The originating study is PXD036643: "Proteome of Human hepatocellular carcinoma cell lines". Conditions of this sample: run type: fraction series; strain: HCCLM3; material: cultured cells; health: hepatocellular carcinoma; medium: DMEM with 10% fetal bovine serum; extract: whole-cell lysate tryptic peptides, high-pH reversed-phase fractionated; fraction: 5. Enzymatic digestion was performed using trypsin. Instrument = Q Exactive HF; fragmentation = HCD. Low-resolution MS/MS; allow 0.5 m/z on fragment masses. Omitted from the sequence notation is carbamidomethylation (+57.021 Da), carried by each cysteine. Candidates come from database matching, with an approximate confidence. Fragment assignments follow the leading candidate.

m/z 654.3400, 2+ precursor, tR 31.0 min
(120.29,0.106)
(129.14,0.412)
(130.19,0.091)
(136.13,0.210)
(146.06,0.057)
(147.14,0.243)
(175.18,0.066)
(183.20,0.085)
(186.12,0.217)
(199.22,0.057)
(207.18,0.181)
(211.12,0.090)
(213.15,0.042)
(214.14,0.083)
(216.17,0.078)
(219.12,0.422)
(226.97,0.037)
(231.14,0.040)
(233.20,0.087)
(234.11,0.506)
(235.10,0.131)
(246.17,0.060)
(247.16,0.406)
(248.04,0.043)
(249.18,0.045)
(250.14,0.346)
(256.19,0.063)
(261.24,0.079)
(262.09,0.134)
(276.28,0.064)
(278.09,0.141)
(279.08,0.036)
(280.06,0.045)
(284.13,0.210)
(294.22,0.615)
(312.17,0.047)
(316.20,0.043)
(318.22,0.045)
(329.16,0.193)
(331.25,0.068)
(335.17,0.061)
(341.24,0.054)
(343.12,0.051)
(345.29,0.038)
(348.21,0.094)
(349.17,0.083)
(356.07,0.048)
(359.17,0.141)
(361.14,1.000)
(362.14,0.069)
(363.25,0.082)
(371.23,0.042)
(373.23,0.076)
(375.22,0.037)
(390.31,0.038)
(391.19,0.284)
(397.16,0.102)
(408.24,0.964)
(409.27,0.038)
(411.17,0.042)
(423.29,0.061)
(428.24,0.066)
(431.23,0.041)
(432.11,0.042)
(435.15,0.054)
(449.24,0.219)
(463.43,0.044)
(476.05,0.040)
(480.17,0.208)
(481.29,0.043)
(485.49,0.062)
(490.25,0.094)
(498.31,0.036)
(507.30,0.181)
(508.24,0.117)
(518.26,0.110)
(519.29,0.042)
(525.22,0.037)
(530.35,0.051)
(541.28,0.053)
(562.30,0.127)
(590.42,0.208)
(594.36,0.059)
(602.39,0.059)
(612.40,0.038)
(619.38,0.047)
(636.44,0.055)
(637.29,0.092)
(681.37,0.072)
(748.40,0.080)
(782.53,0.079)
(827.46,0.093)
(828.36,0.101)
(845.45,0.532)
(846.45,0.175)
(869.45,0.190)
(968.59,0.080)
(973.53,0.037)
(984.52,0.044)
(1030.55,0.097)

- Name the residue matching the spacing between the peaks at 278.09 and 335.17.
  The two peaks differ by 57.08; this matches glycine (G), residue mass 57.02.

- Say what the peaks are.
  y(7) at 845.45 | y(2) at 234.11 | y(1)-H2O at 129.14 | a(2) at 250.14 | y(1) at 147.14 | y(4) at 449.24 | Y immonium at 136.13 | y(7) isotope at 846.45 | b(2) at 278.09 | y(5) at 562.30 | y(9) at 1030.55 | y(3) at 348.21 | y(7)-H2O at 827.46 | y(6) at 748.40 | b(2)-NH3 at 261.24 | y(2)-H2O at 216.17 | y(3)-NH3 at 331.25 | b(3) at 335.17 | a(4) at 435.15 | b(3)-NH3 at 318.22 | y(4)-H2O at 431.23 | y(8) at 973.53

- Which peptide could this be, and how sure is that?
  #1 NYGKPWLTNSK, confident

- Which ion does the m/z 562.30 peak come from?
  Peak at m/z 562.30, assigned y(5): the last 5 residues (LTNSK), charge 1+.